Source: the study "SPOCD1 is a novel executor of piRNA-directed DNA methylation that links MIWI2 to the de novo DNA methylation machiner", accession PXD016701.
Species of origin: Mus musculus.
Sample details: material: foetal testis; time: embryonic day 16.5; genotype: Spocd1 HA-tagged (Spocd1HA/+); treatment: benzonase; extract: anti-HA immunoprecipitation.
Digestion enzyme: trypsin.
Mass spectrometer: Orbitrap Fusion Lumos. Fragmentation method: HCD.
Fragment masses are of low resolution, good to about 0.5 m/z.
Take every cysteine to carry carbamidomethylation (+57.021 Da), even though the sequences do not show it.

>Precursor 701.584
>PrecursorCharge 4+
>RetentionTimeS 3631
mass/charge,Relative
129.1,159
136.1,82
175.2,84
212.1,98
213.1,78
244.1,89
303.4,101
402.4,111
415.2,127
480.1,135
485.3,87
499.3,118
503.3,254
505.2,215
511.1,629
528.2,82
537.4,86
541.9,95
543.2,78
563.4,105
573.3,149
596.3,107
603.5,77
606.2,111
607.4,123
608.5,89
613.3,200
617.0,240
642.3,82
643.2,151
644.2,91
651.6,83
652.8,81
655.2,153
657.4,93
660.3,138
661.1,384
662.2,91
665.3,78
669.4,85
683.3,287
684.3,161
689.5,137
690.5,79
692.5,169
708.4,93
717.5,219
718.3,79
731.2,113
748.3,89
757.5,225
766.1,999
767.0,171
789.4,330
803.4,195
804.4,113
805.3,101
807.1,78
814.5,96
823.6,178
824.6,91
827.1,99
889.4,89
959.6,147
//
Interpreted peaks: 175.2 (y1 +R); 503.3 (y4 +SIK); 689.5 (y6 +SV); 803.4 (y7 +N); 402.4 (y7^2); 959.6 (y9 +GV); 573.3 (y11^2 +GE); 617.0 (y12^2 +S); 717.5 (y14^2 +NS); 766.1 (y15^2 +P); 511.1 (y15^3); 823.6 (y16^2 +D); 889.4 (y17^2 +M); 613.3 (b5); 596.3 (b5-NH3); 485.3 (b4 or y4-H2O); 660.3 (y13^2 or y19^3); 690.5 (y6 13C); 804.4 (y7 13C)
Best match: IKDQQPDSDMDPNSSGEGVNSVSIKR - 0.99
Bond coverage: 12 of 25
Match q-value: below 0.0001
Protein match: Transformation/transcription domain-associated protein (Trrap, Q80YV3)